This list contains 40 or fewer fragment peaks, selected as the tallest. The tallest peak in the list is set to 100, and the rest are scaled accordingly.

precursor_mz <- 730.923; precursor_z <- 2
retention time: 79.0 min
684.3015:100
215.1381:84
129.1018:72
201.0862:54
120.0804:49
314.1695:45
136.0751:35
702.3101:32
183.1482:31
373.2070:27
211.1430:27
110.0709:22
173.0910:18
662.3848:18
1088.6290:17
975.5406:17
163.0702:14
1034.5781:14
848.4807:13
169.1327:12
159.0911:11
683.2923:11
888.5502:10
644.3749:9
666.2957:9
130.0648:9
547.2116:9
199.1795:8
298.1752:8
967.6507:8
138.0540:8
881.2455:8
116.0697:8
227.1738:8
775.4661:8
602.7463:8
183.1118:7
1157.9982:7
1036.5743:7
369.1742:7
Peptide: AELISVSKFLPISG [0.99]
Modified residues: none; Elemental formula: C68H113N15O20; Theoretical neutral mass: 1459.8286 Da; Explained intensity: 32%; Bond coverage: 7 of 13; Source protein: Scavenger receptor cysteine-rich type 1 protein M130 (CD163, Q86VB7); Protein positions: 1126-1139; Species: Homo sapiens; Precursor neutral mass: 1459.831 Da; Order not fixed by the main ion series: A1-E2, S5-V6, S7-F9, P11-I12, S13-G14
Ion assignments: b2 at 201.0862, F immonium at 120.0804, b3 at 314.1695, y4 at 373.2070, a2 at 173.0910, b10 at 1088.6290, b9 at 975.5406, y2 at 163.0702, y10 at 1034.5781, y8 at 848.4807, int PIS at 298.1752

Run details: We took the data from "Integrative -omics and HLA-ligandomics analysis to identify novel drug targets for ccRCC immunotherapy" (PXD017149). This one is from Homo sapiens. HLA class I (W6/32) and class II (Tü39, L243) peptide complexes immunoaffinity purified from tissue; peptides analysed by reversed-phase nanoLC-MS/MS on LTQ Orbitrap, five technical replicates per sample; Proteome Discoverer search, unspecific cleavage, 5% FDR. Sample conditions: material: tumor tissue; clinical group: clear cell renal cell carcinoma; extract: HLA class II peptides (Tü39 and L243 immunoprecipitation). Sample preparation did not include digestion with a protease. Instrument and fragmentation method: LTQ Orbitrap, HCD.